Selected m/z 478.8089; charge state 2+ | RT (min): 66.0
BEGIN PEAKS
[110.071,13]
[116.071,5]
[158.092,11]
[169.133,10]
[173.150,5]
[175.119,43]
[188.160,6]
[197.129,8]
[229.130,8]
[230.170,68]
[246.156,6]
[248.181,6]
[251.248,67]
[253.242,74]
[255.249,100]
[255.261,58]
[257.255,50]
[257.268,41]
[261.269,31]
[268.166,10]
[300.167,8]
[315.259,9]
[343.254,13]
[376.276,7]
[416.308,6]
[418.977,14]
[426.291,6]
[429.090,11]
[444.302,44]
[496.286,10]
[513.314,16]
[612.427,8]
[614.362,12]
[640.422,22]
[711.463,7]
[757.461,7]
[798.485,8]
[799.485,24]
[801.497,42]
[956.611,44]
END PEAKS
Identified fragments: 175.119 is y1 +R, 246.156 is y2 +A, 513.314 is y5 +PVA, 614.362 is y6 +T, 343.254 is b1 +[TMT6plex]-L, 444.302 is b2 +T, 640.422 is b4 +PV, 711.463 is b5 +A, 158.092 is y1-17, 229.130 is y2-17, 300.167 is y3-17, 496.286 is y5-17, 426.291 is b2-18, 315.259 is a1, 416.308 is a2, 612.427 is a4, 956.611 is precursor, 268.166 is int(PVA), 230.170 is cleaved tag
ID: [TMT6plex]-LTPVAAR
Confidence: high
Formula: C40[13C]4H78N11[15N]O11; Neutral mass: 955.603 Da

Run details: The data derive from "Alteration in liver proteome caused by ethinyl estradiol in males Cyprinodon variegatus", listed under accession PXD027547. The sample was sourced from Cyprinodon variegatus. Experimental condition: run type: fraction series; material: liver; sex: male; TMT mix: 5 ethinyl estradiol 100 ng/L pools and 5 solvent control (DMSO) pools; time: 7 days exposure. The digestion used trypsin. Recorded on LTQ Orbitrap Elite.